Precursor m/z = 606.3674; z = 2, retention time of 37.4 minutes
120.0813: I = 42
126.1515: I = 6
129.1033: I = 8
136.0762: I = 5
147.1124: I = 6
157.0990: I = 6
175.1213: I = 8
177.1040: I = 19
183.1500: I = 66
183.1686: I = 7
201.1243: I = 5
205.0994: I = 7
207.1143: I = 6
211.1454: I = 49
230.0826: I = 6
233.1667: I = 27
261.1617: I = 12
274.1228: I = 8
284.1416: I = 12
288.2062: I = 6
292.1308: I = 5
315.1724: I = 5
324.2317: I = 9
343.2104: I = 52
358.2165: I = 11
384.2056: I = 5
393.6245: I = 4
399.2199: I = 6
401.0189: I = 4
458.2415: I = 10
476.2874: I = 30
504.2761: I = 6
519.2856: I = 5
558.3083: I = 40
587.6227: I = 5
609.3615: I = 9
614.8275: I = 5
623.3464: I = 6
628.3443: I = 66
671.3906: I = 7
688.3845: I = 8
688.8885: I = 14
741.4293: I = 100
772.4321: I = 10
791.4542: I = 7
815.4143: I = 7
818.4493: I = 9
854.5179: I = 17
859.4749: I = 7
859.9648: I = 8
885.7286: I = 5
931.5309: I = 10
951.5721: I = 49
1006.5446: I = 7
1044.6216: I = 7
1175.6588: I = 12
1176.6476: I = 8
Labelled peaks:
* 175.12 = y1
* 343.21 = y3
* 458.24 = y4
* 628.34 = y6
* 741.43 = y7
* 854.52 = y8
* 951.57 = y9
* 476.29 = y9++
* 261.16 = b2
* 358.22 = b3
* 233.17 = a2
* 183.15 = internal LP-CO
* 211.15 = internal LP
* 324.23 = internal LPI
* 609.36 = internal PILGID
* 120.08 = immonium F
Suggested sequence: FLPILGIDPAR
Confidence in the match: secure
Modifications: none | Formula: C58H94N14O14 | Theoretical neutral mass: 1210.7074 Da | Error: +10.6 ppm | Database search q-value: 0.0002 | Protein: Hydrogenase iron-sulfur subunit (C3Y92_00570, A0A4P6HF81) | Measured neutral mass: 1210.720 Da | Residues the ladder does not order: F1-L2, G6-I7, P9-A10

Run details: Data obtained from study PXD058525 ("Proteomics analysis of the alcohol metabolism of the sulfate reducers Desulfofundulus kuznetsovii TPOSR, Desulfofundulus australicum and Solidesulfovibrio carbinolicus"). Recorded for this sample: material: cells; genotype: wild type; treatment: electron donor: ethanol; dose: 20 mM; medium: sulfate basal medium with cobalt and vitamin B12; time: mid-exponential phase. The proteins had been digested by trypsin. The spectra come from Orbitrap Exploris 480, and fragmentation was by HCD.